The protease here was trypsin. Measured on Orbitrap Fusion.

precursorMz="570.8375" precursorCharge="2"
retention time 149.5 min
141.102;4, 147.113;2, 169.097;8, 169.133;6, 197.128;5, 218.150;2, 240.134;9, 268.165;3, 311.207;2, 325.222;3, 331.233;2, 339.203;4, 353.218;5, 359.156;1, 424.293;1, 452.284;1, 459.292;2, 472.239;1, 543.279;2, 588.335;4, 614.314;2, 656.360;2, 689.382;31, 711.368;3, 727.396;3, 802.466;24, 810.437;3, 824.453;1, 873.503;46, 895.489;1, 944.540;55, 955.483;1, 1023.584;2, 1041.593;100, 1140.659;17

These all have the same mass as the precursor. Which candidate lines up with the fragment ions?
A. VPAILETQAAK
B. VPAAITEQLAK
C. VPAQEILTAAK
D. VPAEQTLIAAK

Choose B, VPAAITEQLAK. Matched b and y ion counts: 7 for A, 15 for B, 7 for C and 7 for D.

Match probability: 99%
Ions assigned:
- y10, 1041.593
- y9, 944.540
- y8, 873.503
- y6, 689.382
- y7, 802.466
- p, 1140.659
- int(PAA), 240.134
- int(PA), 169.097
- a2, 169.133
- b2, 197.128
- int(PAAI), 353.218
- y5, 588.335
- int(PA-CO), 141.102
- b4, 339.203
- b3, 268.165
- b8, 810.437
- y10-H2O, 1023.584
- y4, 459.292
- a4, 311.207
- y2, 218.150
- y1, 147.113
- y3, 331.233
- int(TEQ), 359.156
- int(ITEQ), 472.239
- b5, 452.284
- a5, 424.293